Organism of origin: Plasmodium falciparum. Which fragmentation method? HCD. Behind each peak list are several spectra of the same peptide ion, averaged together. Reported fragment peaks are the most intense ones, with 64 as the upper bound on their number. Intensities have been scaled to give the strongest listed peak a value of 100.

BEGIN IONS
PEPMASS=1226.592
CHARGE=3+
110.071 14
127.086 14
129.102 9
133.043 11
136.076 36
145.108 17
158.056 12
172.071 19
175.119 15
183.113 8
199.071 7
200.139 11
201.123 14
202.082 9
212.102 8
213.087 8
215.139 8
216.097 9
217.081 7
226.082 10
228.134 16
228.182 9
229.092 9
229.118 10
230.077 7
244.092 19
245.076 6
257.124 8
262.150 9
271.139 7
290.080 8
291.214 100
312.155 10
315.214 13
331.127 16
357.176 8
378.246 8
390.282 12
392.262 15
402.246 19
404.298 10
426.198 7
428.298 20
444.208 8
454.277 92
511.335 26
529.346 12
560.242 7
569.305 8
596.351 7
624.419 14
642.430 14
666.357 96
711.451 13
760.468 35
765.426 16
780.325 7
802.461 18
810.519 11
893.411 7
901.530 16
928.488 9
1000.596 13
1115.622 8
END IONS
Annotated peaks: immonium C(cam) (133.043), immonium Y (136.076), whole tag (145.108), int SL-H2O (183.113), int SL (201.123), int PD (213.087), int LT (215.139), int EN-CO (216.097), int DE-CO (217.081), int EN-H2O (226.082), int EN (244.092), int DE (245.076), int C(cam)E (290.080), y1 (291.214), int VPD (312.155), b2 (315.214), int NEL (357.176), b3 (428.298), int NELS (444.208), y2 (454.277), b4-H2O (511.335), b4 (529.346), y3 (569.305), b5-H2O (624.419), b5 (642.430), y4 (666.357), y5 (765.426), b6 (802.461), b7 (901.530), y6 (928.488), b8 (1000.596), b9 (1115.622)
Match: (itraq4)-GILTLC(cam)VVDC(cam)DENASLC(cam)ENELSLYVPDYK(itraq4)
Match probability: 99%
Alternative assignments: n/a
PTMs: an iTRAQ 4-plex tag on the N-terminus, carbamidomethylation on C6, carbamidomethylation on C10, carbamidomethylation on C17 and an iTRAQ 4-plex tag on K29
Chemical formula: C153[13C]6H253N37[15N]2O54S3
Calculated monoisotopic mass: 3676.7554 Da
Order not shown by the fragments: G1-I2, C10-L23